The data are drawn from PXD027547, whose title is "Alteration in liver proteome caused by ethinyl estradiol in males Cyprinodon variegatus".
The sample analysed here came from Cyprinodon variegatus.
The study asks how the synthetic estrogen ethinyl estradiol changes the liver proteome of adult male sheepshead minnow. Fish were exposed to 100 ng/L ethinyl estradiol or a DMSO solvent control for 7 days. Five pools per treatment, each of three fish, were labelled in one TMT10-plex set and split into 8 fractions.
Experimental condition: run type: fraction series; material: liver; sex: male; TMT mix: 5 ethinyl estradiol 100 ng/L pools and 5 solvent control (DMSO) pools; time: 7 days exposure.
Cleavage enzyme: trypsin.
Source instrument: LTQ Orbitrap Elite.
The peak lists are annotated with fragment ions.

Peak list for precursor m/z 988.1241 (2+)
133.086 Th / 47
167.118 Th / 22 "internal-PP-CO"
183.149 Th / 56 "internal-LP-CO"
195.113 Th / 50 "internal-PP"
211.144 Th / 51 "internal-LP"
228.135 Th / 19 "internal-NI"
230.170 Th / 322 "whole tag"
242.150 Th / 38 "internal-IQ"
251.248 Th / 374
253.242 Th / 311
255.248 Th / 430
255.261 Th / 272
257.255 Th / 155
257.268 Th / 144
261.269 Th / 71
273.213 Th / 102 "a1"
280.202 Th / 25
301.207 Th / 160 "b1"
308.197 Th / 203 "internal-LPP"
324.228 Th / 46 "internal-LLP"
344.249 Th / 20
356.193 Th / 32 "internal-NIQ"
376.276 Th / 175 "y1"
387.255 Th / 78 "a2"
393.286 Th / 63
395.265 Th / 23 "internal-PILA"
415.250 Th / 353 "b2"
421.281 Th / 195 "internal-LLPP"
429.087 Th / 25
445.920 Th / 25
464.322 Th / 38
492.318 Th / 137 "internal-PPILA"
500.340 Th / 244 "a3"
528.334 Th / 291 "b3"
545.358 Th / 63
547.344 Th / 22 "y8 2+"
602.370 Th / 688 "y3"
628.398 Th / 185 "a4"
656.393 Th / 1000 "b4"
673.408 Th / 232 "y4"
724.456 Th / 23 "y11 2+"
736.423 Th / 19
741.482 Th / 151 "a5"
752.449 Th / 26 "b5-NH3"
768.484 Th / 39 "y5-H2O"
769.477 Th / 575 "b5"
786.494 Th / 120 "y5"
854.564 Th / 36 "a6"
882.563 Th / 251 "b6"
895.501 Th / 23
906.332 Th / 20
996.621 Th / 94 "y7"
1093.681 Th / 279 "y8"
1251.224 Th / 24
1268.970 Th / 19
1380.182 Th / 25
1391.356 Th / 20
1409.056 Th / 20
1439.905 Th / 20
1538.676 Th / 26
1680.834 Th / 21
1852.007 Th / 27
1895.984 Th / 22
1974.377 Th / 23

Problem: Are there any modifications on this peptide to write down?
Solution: Yes. Modification list: a TMT 6/10/11-plex tag on the N-terminus and a TMT 6/10/11-plex tag on K14.

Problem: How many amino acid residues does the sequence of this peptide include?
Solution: A total of 14 residues.

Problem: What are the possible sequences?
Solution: (tmt)-ANIQLLPPILAPEK(tmt) [99%]